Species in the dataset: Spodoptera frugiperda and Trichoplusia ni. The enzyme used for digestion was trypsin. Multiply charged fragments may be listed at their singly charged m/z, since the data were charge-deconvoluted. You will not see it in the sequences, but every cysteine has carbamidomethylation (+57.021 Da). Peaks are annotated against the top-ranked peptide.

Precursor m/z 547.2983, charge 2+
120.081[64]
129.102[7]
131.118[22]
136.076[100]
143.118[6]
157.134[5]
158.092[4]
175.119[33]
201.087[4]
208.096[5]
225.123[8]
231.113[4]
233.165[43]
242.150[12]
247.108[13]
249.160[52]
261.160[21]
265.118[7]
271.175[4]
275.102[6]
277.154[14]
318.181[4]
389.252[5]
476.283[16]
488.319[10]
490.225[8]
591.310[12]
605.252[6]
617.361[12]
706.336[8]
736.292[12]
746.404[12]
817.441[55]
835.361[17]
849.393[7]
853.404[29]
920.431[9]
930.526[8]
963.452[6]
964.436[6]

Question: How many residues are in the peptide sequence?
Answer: It has 9 residues.

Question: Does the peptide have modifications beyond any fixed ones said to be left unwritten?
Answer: Nope.

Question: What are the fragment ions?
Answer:
ion	m/z
imm. Y	136.076
y1-NH3	158.092
y1	175.119
internal AE	201.087
a2	249.160
y2-NH3	271.175
b2	277.154
y4	488.319
y5	617.361
y6	746.404
y7	817.441
y8	930.526

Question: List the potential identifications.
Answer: {"YLAEESLIR": 0.99}

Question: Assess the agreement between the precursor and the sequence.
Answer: Theoretical m/z 547.2980; mass error +0.5 ppm.